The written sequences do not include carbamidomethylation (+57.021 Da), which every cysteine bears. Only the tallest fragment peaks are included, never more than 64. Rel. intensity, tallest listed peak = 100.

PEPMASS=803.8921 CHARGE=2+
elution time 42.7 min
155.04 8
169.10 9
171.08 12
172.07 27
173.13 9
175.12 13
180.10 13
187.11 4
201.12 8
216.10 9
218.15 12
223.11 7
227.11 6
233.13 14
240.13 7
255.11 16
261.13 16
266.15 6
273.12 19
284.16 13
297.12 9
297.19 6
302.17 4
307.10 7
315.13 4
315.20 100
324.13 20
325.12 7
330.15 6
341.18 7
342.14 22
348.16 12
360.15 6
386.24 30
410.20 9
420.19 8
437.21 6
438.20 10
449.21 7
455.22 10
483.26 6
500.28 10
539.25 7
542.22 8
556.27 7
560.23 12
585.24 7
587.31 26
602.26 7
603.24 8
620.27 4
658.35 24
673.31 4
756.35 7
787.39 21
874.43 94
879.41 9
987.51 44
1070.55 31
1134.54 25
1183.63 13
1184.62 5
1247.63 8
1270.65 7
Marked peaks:
y3 315.20
y9 874.43
y10 987.51
y11-64 1070.55
y4 386.24
b2 172.07
y11 1134.54
y7 658.35
b4-18 342.14
y8 787.39
b3 273.12
int(IM(ox)) 261.13
b3-18 255.11
int(IM(ox)-28) 233.13
y12-64 1183.63
int(TSI-18) 284.16
y2 218.15
int(SIM(ox)) 348.16
b5-18 455.22
y5 500.28
int(AP) 169.10
int(NT) 216.10
y12 1247.63
b2-17 155.04
y2-17 201.12
b6-17 603.24
int(TSIM(ox)) 449.21
b6-18 602.26
int(APA) 240.13
b6-64 556.27
y3-18 297.19
int(SIM(ox)-18) 330.15
y5-17 483.26
b4 360.15
b6 620.27
int(TSI) 302.17
Top hit: GNTSIM(ox)LSETGNAPAK
P(correct): 50%
Close rivals: GNTSIM(ox)ISETGNAPAK [50%]
Precursor neutral mass: 1605.770 Da

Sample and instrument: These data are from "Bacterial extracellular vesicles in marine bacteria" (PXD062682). Survey of bacterial extracellular vesicles (BEVs) in surface waters along a South Pacific Ocean transect, comparing BEV protein cargo with the cellular metaproteome across oceanic provinces (upwelling, transition, gyre, western region). Sample details: organism: marine metagenome; setting: surface seawater, about 6 m depth, South Pacific Ocean. Proteins were subjected to digestion with trypsin. Fragmentation: HCD; instrument: Q Exactive HF.